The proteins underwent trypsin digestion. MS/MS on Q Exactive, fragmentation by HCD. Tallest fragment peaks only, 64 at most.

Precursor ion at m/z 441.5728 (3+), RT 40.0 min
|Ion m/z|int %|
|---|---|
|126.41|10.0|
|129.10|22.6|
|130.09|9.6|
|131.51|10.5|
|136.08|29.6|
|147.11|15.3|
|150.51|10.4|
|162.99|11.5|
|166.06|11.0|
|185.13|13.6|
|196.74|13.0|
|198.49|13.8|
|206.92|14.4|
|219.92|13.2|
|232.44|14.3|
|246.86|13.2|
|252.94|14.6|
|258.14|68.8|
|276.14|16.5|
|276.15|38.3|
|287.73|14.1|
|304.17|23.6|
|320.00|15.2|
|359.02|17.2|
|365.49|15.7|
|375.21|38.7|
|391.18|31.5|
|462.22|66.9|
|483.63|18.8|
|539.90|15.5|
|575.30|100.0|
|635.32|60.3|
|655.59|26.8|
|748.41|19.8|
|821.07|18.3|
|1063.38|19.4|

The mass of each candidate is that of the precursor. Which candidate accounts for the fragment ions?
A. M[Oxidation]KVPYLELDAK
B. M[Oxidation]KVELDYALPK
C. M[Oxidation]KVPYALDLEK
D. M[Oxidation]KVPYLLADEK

D, namely M[Oxidation]KVPYLLADEK. Matched b and y ions: 6 for A, 3 for B, 5 for C and 9 for D.

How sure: confident
Peak assignments: 147.11 is y1, 276.15 is y2, 391.18 is y3, 462.22 is y4, 575.30 is y5, 276.14 is b2, 375.21 is b3, 635.32 is b5, 748.41 is b6, 129.10 is y1-18, 130.09 is y1-17, 258.14 is y2-18, 185.13 is internal-LA, 136.08 is imm(Y)